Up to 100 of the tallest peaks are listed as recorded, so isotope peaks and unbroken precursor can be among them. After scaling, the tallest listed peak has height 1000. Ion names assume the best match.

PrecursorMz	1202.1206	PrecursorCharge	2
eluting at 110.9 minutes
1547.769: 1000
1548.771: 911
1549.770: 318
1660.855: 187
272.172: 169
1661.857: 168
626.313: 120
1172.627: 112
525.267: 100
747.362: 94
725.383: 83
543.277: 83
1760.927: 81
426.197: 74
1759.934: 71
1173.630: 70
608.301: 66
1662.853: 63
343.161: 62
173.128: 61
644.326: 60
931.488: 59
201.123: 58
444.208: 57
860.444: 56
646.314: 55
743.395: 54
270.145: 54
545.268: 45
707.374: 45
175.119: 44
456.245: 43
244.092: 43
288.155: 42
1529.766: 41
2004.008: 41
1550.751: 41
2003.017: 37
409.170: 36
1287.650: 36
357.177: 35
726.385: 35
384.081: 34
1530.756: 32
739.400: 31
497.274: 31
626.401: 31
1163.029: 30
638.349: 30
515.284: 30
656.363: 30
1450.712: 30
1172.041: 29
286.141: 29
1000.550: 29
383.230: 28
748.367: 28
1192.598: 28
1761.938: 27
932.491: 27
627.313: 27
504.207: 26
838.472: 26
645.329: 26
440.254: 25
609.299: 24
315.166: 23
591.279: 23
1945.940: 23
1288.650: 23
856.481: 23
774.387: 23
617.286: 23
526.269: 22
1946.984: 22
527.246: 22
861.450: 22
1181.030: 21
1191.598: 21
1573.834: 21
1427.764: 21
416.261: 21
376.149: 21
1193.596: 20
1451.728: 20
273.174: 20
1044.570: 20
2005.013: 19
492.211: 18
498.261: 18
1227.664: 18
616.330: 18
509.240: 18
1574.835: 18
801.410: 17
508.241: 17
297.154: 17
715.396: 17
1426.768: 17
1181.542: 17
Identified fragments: 175.119 y1 +R | 272.172 y2 +P | 545.268 y5 +GSE | 646.314 y6 +T | 747.362 y7 +T | 860.444 y8 +L | 931.488 y9 +A | 1044.570 y10 +L | 1172.627 y11 +Q | 1287.650 y12 +D | 1450.712 y13 +Y | 1547.769 y14 +P | 774.387 y14^2 | 1660.855 y15 +I | 1759.934 y16 +V | 201.123 b2 +TV | 288.155 b3 +S | 515.284 b6 +LGG | 644.326 b7 +E | 743.395 b8 +V | 856.481 b9 +I | 2003.017 b20 | 1529.766 y14-H2O | 270.145 b3-H2O | 383.230 b4-H2O | 440.254 b5-H2O | 497.274 b6-H2O | 626.313 b7-H2O | 725.383 b8-H2O | 838.472 b9-H2O | 173.128 a2 | 616.330 a7 | 715.396 a8 | 244.092 internal DQ | 286.141 internal GEV | 315.166 internal SLGG | 343.161 internal GGEV | 357.177 internal DQL | 376.149 internal PYD | 504.207 internal PYDQ | 273.174 y2 13C | 627.313 b7-H2O 13C | 645.329 b7 13C | 726.385 b8-H2O 13C | 748.367 y7 13C | 861.450 y8 13C | 932.491 y9 13C | 1173.630 y11 13C | 1288.650 y12 13C | 1530.756 y14-H2O 13C | 1548.771 y14 13C | 1549.770 y14 13C2 | 1661.857 y15 13C | 1662.853 y15 13C2 | 1760.927 y16 13C | 1761.938 y16 13C2 | 2004.008 b20 13C | 2005.013 b20 13C2
Potential peptides:
#1 TVSLGGEVIPYDQLALTTGSEPR (confidence 99%)
Modifications: none; Chemical formula: C105H171N27O37; Monoisotopic mass: 2402.2329 Da; Precursor error: -2.6 ppm; Matched intensity: 79%; Protein match: Pyridine nucleotide-disulfide oxidoreductase family protein (SPO3737, Q5LM27); Measured neutral mass: 2402.227 Da; Stretches of unproven order: T1-V2, L4-G6, G19-S20

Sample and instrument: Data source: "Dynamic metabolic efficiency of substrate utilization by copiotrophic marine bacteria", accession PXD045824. The study's record names Alteromonas macleodii and Ruegeria pomeroyi DSS-3. Sample details: strain: DSS-3; material: cells; medium: glucose + acetate. Digestion: trypsin. Mass spectrometer: Orbitrap Fusion.